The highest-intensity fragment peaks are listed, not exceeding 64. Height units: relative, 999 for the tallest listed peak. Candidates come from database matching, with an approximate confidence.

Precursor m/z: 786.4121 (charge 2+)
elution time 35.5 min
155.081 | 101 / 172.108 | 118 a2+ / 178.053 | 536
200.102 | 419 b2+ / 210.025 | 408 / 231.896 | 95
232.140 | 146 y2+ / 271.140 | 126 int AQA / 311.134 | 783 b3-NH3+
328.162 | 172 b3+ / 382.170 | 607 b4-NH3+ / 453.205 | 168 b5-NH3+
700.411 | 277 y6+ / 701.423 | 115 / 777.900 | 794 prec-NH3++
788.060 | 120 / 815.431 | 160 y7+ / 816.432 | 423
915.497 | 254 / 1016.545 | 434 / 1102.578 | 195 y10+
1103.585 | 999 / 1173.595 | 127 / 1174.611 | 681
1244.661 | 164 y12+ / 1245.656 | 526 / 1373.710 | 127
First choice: QAQAASTVDNQLLGR (confidence 90%)
Theoretical neutral mass: 1570.8063 Da; Error: +2.1 ppm; Explained intensity: 46%; Bonds covered: 6 of 14; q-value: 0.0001; Protein: 6-deoxyerythronolide-B synthase (RAM_03170, A0A9R0NR77); Protein's organism: Amycolatopsis mediterranei; Neutral mass: 1570.810 Da; Order not fixed by the main ion series: Q1-A2, S6-V8, N10-L13, G14-R15

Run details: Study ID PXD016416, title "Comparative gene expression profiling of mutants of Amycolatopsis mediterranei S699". Taxon: Amycolatopsis mediterranei S699. Enzyme used for proteolysis: trypsin. Data acquired on Q Exactive.